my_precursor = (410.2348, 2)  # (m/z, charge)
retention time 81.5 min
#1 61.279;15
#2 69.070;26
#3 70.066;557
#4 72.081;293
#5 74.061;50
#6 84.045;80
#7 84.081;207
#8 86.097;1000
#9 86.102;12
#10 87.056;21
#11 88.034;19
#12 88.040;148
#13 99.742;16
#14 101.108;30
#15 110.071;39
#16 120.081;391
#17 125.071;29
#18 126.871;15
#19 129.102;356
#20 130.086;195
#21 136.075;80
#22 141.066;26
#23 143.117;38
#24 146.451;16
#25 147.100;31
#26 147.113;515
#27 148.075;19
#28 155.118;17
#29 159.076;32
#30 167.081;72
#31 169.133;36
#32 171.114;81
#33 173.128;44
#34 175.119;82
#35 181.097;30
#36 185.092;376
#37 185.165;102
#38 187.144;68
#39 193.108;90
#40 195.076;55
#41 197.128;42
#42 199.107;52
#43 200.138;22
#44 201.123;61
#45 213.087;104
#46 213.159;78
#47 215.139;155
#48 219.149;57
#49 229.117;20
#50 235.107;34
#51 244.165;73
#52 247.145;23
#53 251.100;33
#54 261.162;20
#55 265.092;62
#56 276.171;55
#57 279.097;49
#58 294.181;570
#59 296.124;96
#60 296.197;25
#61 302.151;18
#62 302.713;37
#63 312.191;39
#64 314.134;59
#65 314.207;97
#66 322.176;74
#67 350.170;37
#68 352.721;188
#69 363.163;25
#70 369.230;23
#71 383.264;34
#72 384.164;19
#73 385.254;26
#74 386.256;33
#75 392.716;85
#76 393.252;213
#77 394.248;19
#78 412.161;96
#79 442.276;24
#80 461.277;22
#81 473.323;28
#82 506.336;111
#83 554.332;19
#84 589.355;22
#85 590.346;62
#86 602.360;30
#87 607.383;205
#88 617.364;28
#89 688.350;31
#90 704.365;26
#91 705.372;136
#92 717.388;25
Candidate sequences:
1. DPTLVFK 99%
Monoisotopic mass: 818.4538 Da; Mass error: +1.5 ppm; Matched intensity: 75%; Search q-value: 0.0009; From protein: Moesin/ezrin/radixin homolog 1 (erm-1, G5EGU8); Protein positions: 74-80; Organism: Caenorhabditis elegans; Measured neutral mass: 818.455 Da; Order not fixed by the main ion series: none
Peaks accounted for: imm. P 70.07, imm. V 72.08, imm. T 74.06, imm. K-NH3 84.08, imm. L/I 86.10, a1+ 88.04, imm. K 101.11, imm. F 120.08, y1-H2O+ 129.10, y1-NH3+ 130.09, y1+ 147.11, int(PT-CO) 171.11, int(PT-H2O) 181.10, a2+ 185.09, int(LV-CO) 185.17, int(TL-CO) 187.14, b2-H2O+ 195.08, int(TL-H2O) 197.13, int(PT) 199.11, b2+ 213.09, int(LV) 213.16, int(TL) 215.14, int(VF-CO) 219.15, int(VF) 247.15, y2-H2O+ 276.17, y2+ 294.18, b3-H2O+ 296.12, int(TLV-H2O) 296.20, int(PTL) 312.19, b3+ 314.13, int(TLV) 314.21, y6++ 352.72, y3+ 393.25, int(TLVF) 461.28, y4+ 506.34, y5+ 607.38

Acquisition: Organisms in this study: Caenorhabditis elegans and Homo sapiens. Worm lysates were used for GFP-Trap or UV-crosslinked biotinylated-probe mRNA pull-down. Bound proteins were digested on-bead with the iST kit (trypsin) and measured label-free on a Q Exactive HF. Proteins were cut into peptides with trypsin. Measured on Q Exactive HF (HCD).